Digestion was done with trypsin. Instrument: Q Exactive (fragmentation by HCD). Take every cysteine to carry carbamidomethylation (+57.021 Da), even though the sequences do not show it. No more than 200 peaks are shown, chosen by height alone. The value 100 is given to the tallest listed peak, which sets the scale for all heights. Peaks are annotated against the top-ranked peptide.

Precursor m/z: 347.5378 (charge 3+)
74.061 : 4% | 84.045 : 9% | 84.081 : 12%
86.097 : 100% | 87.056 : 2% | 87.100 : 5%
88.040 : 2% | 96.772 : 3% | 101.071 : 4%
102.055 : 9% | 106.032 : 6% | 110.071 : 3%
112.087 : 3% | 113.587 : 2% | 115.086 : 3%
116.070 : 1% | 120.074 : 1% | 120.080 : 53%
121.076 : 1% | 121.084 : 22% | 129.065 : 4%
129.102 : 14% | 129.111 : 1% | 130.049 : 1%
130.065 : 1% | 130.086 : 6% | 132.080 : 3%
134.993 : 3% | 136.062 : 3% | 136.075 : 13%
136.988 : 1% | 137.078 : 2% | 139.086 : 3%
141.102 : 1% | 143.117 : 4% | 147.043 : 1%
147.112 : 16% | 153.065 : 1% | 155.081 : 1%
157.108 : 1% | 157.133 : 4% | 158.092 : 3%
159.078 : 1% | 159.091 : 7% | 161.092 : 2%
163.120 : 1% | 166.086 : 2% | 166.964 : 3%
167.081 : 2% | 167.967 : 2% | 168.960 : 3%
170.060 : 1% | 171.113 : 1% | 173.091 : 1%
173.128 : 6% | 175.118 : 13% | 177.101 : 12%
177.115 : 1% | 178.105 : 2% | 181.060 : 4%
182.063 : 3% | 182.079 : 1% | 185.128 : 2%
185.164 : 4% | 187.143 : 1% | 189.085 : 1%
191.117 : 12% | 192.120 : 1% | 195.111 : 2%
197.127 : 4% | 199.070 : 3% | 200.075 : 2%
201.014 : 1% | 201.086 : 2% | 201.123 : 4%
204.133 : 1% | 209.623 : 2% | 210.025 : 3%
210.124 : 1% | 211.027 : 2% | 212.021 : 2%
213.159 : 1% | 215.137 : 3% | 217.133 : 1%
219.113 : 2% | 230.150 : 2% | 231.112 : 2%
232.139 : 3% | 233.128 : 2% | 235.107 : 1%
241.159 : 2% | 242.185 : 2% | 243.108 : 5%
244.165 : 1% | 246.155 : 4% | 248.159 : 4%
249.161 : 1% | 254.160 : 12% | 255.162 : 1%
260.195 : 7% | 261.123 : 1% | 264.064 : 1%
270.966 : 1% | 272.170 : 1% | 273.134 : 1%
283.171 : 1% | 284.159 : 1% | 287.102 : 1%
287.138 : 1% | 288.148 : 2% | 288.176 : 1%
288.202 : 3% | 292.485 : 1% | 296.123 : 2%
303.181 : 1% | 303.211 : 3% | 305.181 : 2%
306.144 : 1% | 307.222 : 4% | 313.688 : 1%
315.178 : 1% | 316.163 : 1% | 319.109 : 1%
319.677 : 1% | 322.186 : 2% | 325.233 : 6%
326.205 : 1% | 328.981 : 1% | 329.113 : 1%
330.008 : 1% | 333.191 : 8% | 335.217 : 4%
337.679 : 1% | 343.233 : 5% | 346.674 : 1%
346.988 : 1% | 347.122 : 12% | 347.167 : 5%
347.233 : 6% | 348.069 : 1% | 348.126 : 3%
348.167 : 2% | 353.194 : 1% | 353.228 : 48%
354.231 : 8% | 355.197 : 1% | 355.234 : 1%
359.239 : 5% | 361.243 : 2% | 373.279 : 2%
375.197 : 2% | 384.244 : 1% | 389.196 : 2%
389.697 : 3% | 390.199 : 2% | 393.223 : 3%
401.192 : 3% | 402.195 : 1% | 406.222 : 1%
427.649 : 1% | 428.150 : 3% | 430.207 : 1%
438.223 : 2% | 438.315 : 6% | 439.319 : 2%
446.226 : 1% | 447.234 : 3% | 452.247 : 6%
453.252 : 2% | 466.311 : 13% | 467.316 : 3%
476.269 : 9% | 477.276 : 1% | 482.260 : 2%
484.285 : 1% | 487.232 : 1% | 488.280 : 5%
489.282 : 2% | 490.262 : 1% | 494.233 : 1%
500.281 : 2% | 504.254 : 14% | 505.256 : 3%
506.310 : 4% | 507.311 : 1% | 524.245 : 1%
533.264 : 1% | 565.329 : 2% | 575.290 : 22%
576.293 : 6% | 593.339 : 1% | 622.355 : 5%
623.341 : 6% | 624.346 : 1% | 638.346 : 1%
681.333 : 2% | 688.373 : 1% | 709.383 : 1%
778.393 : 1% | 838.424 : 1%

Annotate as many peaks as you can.
147.112 [y1 +K]; 74.061 [y1^2+]; 333.191 [y2 +W]; 447.234 [y3 +N]; 504.254 [y4 +G]; 575.290 [y5 +A]; 288.148 [y5^2+]; 688.373 [y6 +I]; 254.160 [b2 +RP]; 353.228 [b3 +V]; 177.115 [b3^2+]; 466.311 [b4 +I]; 129.102 [y1-H2O]; 130.086 [y1-NH3]; 315.178 [y2-H2O]; 316.163 [y2-NH3]; 430.207 [y3-NH3]; 487.232 [y4-NH3]; 335.217 [b3-H2O]; 129.111 [a1]; 325.233 [a3]; 438.315 [a4]; 101.071 [internal-AG-CO]; 129.065 [internal-AG]; 157.133 [internal-IA-CO]; 185.128 [internal-IA]; 185.164 [internal-VI-CO]; 197.127 [internal-PV]; 213.159 [internal-VI]; 243.108 [internal-AGN]; 84.081 [immonium K-NH3]; 86.097 [immonium L/I]; 87.056 [immonium N]; 112.087 [immonium R-NH3]; 159.091 [immonium W]; 87.100 [immonium L/I 13C]; 255.162 [b2 13C]; 354.231 [b3 13C]; 355.234 [b3 13C2]; 439.319 [a4 13C]; 467.316 [b4 13C]; 505.256 [y4 13C]; 576.293 [y5 13C]

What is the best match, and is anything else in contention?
{"RPVIAGNWK": 0.99}

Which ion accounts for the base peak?
Assignment for m/z 86.097: immonium L/I, i.e. the immonium ion of leucine or isoleucine.